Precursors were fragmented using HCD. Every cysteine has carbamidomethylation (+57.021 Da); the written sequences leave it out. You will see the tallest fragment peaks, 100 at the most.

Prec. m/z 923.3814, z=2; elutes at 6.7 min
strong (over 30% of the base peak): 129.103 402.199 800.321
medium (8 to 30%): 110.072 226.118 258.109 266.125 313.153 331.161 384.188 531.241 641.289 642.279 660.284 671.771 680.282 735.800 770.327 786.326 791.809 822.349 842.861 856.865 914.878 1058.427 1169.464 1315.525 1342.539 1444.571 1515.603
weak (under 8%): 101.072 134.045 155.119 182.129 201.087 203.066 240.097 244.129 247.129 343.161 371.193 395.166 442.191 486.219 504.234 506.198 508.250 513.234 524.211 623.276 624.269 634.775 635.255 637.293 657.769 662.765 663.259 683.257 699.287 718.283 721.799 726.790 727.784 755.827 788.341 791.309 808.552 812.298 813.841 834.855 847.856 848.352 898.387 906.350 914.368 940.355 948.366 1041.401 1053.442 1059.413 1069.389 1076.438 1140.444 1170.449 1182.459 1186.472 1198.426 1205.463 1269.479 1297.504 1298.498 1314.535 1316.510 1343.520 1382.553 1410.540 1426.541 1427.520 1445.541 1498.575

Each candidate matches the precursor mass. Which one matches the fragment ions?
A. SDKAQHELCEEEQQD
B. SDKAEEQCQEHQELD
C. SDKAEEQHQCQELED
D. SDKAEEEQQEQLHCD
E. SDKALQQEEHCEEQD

SDKAEEQCQEHQELD, choice B.

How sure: 99%
Peak annotations: y1+ +D (134.045); y2+ +L (247.129); y4+ +QE (504.234); y5+ +H (641.289); y6+ +E (770.327); y7+ +Q (898.387); y8+ +C (1058.427); y9+ +Q (1186.472); y10+ +E (1315.525); y11+ +E (1444.571); y12+ +A (1515.603); y13++ +K (822.349); b2+ +SD (203.066); b3+ +K (331.161); b4+ +A (402.199); b5+ +E (531.241); b6+ +E (660.284); b7+ +Q (788.341); b8+ +C (948.366); b9+ +Q (1076.438); b10+ +E (1205.463); b11+ +H (1342.539); b11++ (671.771); b12++ +Q (735.800); b13++ +E (800.321); b14++ +L (856.865); y4-H2O+ (486.219); y5-H2O+ (623.276); y5-NH3+ (624.269); y8-NH3+ (1041.401); y9-NH3+ (1169.464); y10-H2O+ (1297.504); y10-NH3+ (1298.498); y11-H2O+ (1426.541); y11-NH3+ (1427.520); y12-NH3+ (1498.575); y13-NH3++ (813.841); b3-H2O+ (313.153); b4-H2O+ (384.188); b5-H2O+ (513.234); b6-H2O+ (642.279); b9-NH3+ (1059.413); b11-H2O++ (662.765); b11-NH3++ (663.259); b12-H2O++ (726.790); b13-H2O++ (791.309); b13-NH3++ (791.809); b14-H2O++ (847.856); b14-NH3++ (848.352); a11+ (1314.535); parent-H2O++ (914.368); parent-NH3++ (914.878); internal-AE (201.087); internal-EQ-H2O (240.097); internal-DK (244.129); internal-EQ (258.109); internal-HQ (266.125); internal-QEL (371.193); internal-QEH (395.166); internal-HQEL (508.250); internal-EHQE (524.211); Imm-Q (101.072); Imm-H (110.072)